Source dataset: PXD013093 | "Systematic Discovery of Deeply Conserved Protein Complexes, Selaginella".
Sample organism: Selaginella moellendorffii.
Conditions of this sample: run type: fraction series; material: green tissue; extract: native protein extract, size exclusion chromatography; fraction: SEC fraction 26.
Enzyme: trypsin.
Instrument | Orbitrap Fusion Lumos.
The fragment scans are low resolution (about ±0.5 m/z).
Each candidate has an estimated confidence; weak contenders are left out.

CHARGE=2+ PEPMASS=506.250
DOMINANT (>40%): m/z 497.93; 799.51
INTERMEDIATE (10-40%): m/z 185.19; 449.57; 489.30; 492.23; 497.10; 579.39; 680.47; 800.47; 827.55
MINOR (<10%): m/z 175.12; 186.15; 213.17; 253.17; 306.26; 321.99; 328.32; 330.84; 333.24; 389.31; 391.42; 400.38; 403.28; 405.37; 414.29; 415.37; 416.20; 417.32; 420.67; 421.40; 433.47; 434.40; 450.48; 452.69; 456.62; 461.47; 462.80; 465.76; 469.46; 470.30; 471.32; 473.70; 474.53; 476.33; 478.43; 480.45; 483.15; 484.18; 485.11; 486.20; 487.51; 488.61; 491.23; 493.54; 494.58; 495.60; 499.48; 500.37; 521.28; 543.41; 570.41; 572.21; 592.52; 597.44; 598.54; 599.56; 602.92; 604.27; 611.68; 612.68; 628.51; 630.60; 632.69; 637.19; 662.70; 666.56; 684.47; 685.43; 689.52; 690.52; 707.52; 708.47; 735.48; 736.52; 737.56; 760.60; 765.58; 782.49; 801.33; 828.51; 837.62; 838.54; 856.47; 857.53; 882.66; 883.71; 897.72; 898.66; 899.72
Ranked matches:
  LVDSQM(ox)FR	secure
Chemical formula: C43H70N12O14S
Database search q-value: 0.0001
Stretches of unproven order: F7-R8
Fragment matches:
- 469.46: y3
- 597.44: y4
- 684.47: y5
- 799.51: y6
- 400.38: y6²⁺
- 898.66: y7
- 213.17: b2
- 328.32: b3
- 690.52: b6
- 579.39: y4-H2O
- 782.49: y6-NH3
- 185.19: a2
- 497.10: prec-H2O²⁺
- 470.30: y3 13C
- 598.54: y4 13C
- 685.43: y5 13C
- 800.47: y6 13C
- 899.72: y7 13C